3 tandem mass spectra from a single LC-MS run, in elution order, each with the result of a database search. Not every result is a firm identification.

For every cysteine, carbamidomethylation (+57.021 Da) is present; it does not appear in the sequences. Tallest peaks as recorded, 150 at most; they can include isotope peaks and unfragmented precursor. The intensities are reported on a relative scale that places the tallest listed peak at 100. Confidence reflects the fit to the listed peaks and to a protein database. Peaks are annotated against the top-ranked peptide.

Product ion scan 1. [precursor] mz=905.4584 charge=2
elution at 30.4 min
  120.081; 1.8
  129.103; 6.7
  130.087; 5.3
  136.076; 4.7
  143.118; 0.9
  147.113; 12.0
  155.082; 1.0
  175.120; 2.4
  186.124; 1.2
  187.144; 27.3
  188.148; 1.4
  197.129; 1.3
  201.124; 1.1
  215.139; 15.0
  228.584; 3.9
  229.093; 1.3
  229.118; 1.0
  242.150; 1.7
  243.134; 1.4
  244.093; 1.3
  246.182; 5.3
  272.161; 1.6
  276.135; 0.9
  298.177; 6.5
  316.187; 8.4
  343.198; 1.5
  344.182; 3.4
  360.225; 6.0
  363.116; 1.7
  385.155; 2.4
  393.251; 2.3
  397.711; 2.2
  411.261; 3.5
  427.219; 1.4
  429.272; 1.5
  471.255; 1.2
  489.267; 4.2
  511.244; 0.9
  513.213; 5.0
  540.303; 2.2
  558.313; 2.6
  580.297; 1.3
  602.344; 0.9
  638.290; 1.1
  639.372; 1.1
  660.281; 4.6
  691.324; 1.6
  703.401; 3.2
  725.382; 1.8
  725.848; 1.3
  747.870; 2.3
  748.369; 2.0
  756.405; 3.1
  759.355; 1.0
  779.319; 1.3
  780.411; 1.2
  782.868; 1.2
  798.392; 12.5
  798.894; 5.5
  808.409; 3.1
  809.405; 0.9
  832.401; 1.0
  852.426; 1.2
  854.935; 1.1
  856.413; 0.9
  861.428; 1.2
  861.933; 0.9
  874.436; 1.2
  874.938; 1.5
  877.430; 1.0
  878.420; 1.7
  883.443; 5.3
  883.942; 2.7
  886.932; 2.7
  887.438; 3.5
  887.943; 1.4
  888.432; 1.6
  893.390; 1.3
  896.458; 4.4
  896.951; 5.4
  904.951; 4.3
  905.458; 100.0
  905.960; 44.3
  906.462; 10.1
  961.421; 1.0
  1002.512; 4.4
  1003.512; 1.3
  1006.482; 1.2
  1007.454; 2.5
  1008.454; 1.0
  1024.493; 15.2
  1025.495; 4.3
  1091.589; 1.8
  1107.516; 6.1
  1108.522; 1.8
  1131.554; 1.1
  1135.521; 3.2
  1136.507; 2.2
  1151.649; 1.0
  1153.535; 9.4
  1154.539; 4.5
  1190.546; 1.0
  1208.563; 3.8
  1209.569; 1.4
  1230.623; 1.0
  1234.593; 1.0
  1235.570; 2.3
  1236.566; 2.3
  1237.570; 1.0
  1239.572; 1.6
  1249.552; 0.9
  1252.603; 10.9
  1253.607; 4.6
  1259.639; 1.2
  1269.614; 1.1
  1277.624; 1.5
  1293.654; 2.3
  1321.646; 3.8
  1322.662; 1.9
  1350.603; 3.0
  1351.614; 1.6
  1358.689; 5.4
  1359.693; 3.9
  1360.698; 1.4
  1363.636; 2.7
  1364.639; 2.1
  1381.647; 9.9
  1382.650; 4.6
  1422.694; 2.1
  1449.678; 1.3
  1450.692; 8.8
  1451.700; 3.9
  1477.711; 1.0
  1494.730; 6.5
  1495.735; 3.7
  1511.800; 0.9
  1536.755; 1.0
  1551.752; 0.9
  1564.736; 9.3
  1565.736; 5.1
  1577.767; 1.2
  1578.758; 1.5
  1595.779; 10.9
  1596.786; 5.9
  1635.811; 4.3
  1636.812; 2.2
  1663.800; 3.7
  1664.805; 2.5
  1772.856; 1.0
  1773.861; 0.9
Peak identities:
ion	m/z
y1	147.113
y2	246.182
y3	360.225
y4	489.267
y6	703.401
y9	1002.512
y10	1131.554
y11	1230.623
y12	1381.647
y12^2	691.324
y13	1494.730
y13^2	747.870
y14	1595.779
y14^2	798.392
y15^2	854.935
b2	215.139
b3	316.187
b4	429.272
b5	580.297
b7	808.409
b10	1107.516
b11	1208.563
b12	1321.646
b13	1450.692
b14	1564.736
b15	1663.800
y1-H2O	129.103
y1-NH3	130.087
y3-NH3	343.198
y4-H2O	471.255
y12-H2O	1363.636
y13-NH3	1477.711
y14-H2O	1577.767
y14-NH3	1578.758
b2-H2O	197.129
b3-H2O	298.177
b4-H2O	411.261
b11-H2O	1190.546
a2	187.144
a7	780.411
a12	1293.654
a13	1422.694
a15	1635.811
precursor-H2O^2	896.458
precursor-NH3^2	896.951
precursor^2	905.458
VE-CO internal	201.124
VE internal	229.118
IE internal	243.134
EN internal	244.093
TIE internal	344.182
a2 isotope	188.148
y13^2 isotope	748.369
y14^2 isotope	798.894
b7 isotope	809.405
precursor^2 isotope	905.960
precursor^2 2nd isotope	906.462
y9 isotope	1003.512
b10 isotope	1108.522
b11 isotope	1209.569
y12-H2O isotope	1364.639
y12 isotope	1382.650
b13 isotope	1451.700
y13 isotope	1495.735
b14 isotope	1565.736
y14 isotope	1596.786
a15 isotope	1636.812
b15 isotope	1664.805
Proposed peptide: TITLEVEPSDTIENVK with a sodium ion in place of a proton (+21.982 Da); the site is not settled (90%)

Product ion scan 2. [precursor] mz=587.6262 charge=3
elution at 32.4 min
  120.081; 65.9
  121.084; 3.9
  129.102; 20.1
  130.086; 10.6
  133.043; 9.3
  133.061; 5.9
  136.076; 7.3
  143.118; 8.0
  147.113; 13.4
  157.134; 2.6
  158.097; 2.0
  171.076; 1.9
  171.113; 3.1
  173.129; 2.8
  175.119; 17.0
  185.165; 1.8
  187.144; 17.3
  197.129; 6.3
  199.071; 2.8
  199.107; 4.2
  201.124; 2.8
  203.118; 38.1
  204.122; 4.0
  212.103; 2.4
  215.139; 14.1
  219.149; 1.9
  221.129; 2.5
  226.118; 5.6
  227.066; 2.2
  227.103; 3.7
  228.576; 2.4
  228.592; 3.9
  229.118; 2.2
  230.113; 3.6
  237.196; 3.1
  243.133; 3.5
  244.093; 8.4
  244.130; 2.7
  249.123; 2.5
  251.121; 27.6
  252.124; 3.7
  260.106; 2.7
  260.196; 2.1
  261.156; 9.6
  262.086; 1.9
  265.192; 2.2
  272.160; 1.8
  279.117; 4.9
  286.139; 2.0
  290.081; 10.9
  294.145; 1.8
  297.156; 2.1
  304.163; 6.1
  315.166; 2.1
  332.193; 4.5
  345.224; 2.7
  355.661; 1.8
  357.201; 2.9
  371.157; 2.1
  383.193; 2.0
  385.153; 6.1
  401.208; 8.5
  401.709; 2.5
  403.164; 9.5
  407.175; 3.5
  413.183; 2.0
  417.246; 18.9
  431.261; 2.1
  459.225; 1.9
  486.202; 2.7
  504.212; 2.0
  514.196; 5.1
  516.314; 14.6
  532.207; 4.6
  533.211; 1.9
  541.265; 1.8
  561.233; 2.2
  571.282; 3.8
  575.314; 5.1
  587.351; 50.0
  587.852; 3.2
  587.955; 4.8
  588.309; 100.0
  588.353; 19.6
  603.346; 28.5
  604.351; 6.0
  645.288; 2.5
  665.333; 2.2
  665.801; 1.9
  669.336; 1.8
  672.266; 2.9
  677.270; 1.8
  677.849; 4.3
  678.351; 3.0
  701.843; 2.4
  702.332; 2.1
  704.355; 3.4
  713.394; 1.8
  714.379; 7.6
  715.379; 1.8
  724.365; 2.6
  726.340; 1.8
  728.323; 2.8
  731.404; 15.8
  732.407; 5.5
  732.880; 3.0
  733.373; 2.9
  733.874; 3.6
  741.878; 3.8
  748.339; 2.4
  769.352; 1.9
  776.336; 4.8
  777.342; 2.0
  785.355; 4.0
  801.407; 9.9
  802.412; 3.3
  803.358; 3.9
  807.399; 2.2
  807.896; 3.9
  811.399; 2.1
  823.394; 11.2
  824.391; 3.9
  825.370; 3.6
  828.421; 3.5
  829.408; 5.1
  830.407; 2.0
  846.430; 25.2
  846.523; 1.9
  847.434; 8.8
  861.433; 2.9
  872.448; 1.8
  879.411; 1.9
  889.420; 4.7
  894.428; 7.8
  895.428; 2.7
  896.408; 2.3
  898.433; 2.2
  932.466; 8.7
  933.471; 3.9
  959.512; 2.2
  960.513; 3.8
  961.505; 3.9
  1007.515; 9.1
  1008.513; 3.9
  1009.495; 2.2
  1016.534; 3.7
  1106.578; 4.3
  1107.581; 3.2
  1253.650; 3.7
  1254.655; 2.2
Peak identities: no assignments
Proposed peptide: no confident match

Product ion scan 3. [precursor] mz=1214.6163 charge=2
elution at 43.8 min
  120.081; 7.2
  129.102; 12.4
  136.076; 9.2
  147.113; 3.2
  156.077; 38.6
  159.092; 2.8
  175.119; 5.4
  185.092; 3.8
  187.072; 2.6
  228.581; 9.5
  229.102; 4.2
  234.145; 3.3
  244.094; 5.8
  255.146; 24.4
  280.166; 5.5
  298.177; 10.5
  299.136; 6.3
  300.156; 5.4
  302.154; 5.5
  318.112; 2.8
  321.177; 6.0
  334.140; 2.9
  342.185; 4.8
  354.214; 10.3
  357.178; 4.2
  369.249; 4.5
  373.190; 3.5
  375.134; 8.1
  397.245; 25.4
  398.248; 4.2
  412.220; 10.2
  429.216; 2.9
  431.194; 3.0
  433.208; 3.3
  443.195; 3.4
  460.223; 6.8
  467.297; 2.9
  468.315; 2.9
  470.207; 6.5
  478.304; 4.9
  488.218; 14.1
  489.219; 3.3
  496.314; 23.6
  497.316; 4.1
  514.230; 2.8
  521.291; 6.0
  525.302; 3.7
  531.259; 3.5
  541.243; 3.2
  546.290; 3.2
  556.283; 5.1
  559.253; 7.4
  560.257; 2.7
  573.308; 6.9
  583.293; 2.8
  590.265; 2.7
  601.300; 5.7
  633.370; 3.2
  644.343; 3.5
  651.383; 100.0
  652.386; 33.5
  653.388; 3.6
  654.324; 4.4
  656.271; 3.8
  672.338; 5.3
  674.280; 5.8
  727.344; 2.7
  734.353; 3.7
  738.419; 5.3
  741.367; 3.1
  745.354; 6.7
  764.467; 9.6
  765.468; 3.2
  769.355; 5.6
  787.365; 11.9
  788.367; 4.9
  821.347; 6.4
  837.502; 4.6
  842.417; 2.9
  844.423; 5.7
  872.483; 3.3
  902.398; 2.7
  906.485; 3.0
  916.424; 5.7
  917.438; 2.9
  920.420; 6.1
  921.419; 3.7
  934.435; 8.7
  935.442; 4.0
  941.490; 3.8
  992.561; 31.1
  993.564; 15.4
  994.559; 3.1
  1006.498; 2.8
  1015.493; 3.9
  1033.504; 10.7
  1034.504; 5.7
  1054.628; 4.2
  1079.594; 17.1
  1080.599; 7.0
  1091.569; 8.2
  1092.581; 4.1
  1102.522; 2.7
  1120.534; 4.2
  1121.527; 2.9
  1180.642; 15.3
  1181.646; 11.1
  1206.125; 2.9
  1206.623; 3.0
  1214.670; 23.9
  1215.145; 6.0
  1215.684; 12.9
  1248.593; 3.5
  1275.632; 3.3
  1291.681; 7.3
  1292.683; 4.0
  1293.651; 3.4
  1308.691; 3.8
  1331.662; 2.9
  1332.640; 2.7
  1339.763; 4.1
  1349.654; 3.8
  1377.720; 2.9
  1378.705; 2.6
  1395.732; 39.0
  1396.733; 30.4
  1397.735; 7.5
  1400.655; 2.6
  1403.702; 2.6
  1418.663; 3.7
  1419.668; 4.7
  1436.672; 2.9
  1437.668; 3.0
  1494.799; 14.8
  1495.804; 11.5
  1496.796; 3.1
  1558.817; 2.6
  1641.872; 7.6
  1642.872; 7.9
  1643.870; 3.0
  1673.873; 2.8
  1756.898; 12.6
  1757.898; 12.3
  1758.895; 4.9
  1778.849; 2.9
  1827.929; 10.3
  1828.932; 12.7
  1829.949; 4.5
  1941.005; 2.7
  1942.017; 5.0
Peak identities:
ion	m/z
y1	156.077
y2	255.146
y3	354.214
y4	467.297
y6	651.383
y7	764.467
y9	992.561
y10	1079.594
y11	1180.642
y12	1308.691
y13	1395.732
y14	1494.799
y15	1641.872
y16	1756.898
y17	1827.929
y18	1941.005
b3	300.156
b4	357.178
b5	488.218
b6	601.300
b7	672.338
b8	787.365
b9	934.435
b10	1033.504
b11	1120.534
b12	1248.593
b13	1349.654
b14	1436.672
y6-H2O	633.370
y12-NH3	1291.681
y13-H2O	1377.720
y13-NH3	1378.705
b5-H2O	470.207
b6-H2O	583.293
b7-H2O	654.324
b8-H2O	769.355
b9-H2O	916.424
b10-H2O	1015.493
b11-H2O	1102.522
b14-H2O	1418.663
a5	460.223
a6	573.308
a7	644.343
SP internal	185.092
GE internal	187.072
PM internal	229.102
GEG internal	244.094
IPS-H2O internal	280.166
IPS internal	298.177
GML internal	302.154
EGM internal	318.112
ADF internal	334.140
PMI internal	342.185
GMLA internal	373.190
GEGM internal	375.134
PSIV internal	397.245
SPMI internal	429.216
EGML internal	431.194
ADFV internal	433.208
PSIVV internal	496.314
F immonium	120.081
PSIV internal isotope	398.248
b5 isotope	489.219
PSIVV internal isotope	497.316
y6 isotope	652.386
y6 2nd isotope	653.388
y7 isotope	765.468
b8 isotope	788.367
b9 isotope	935.442
y9 isotope	993.564
y9 2nd isotope	994.559
b10 isotope	1034.504
y10 isotope	1080.599
b11 isotope	1121.527
y11 isotope	1181.646
y12-NH3 isotope	1292.683
y13 isotope	1396.733
y13 2nd isotope	1397.735
b14-H2O isotope	1419.668
b14 isotope	1437.668
y14 isotope	1495.804
y14 2nd isotope	1496.796
y15 isotope	1642.872
y15 2nd isotope	1643.870
y16 isotope	1757.898
y16 2nd isotope	1758.895
y17 isotope	1828.932
y17 2nd isotope	1829.949
y18 isotope	1942.017
Proposed peptide: IGEGMLADFVSQTSPMIPSIVVH (99%)
Elemental formula: C108H174N26O33S2; Monoisotopic mass: 2427.2178 Da; Backbone bonds with an ion: 18 of 22; Peptide ends: one end was not made by the enzyme; Order not fixed by the main ion series: I1-E3, P15-M16, P18-S19

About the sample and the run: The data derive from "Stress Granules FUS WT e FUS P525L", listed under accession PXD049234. Sample origin: Homo sapiens. The study characterises the protein content of stress granules in a neural human cell model carrying wild-type FUS or the ALS-linked FUS P525L mutant. Stress granules induced by arsenite were immunoprecipitated through GFP-tagged G3BP1, with beads-only controls, in triplicate. Sample conditions: material: stress granule immunoprecipitate; genotype: FUS P525L; treatment: anti-GFP pull-down (GFP-G3BP1); stress: sodium arsenite 0.5 mM. The peptides result from digestion with trypsin. The instrument was Orbitrap Exploris 480, and the fragmentation method was HCD.